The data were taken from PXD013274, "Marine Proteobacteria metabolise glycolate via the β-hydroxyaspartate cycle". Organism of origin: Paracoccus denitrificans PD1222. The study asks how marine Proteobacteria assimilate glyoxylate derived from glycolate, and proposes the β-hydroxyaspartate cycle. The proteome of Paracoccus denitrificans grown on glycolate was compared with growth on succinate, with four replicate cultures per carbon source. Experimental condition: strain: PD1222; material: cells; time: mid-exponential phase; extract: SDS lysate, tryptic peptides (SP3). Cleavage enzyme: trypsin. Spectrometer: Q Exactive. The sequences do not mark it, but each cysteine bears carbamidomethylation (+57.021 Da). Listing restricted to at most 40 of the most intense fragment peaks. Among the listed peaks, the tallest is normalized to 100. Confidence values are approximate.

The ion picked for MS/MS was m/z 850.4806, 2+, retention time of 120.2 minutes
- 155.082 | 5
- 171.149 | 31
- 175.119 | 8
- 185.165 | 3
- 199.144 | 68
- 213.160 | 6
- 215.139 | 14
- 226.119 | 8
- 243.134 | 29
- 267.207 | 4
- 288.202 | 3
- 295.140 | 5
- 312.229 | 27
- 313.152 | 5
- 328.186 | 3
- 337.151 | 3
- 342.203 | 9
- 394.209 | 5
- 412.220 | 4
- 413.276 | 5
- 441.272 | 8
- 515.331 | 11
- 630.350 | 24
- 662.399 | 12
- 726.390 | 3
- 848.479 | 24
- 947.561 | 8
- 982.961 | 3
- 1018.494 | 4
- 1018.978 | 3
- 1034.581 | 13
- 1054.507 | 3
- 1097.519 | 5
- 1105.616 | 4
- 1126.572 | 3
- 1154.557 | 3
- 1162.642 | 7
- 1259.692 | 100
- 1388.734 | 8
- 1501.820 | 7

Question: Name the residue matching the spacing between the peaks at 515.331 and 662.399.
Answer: The distance between the peaks is 147.068, which fits the residue mass of phenylalanine (F), 147.068.

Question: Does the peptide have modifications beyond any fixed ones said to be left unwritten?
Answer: None.

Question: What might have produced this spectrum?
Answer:
1) VVLEPGASVWFGAVLR	confident

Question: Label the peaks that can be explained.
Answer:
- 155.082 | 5 int PG
- 171.149 | 31 a(2)
- 175.119 | 8 y(1)
- 185.165 | 3 int VL-CO
- 199.144 | 68 b(2)
- 213.160 | 6 int VL
- 215.139 | 14 int LE-CO
- 226.119 | 8 int PGA
- 243.134 | 29 int LE
- 267.207 | 4 ?
- 288.202 | 3 y(2)
- 295.140 | 5 ?
- 312.229 | 27 b(3)
- 313.152 | 5 int PGAS
- 328.186 | 3 ?
- 337.151 | 3 ?
- 342.203 | 9 int VLE
- 394.209 | 5 ?
- 412.220 | 4 int PGASV
- 413.276 | 5 a(4)
- 441.272 | 8 b(4)
- 515.331 | 11 y(5)
- 630.350 | 24 y(12)^2
- 662.399 | 12 y(6)
- 726.390 | 3 ?
- 848.479 | 24 y(7)
- 947.561 | 8 ?
- 982.961 | 3 ?
- 1018.494 | 4 ?
- 1018.978 | 3 ?
- 1034.581 | 13 y(9)
- 1054.507 | 3 ?
- 1097.519 | 5 ?
- 1105.616 | 4 y(10)
- 1126.572 | 3 ?
- 1154.557 | 3 ?
- 1162.642 | 7 y(11)
- 1259.692 | 100 y(12)
- 1388.734 | 8 y(13)
- 1501.820 | 7 y(14)

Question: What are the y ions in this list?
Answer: y1, y2, y5, y6, y7, y9, y10, y11, y12, y13 and y14.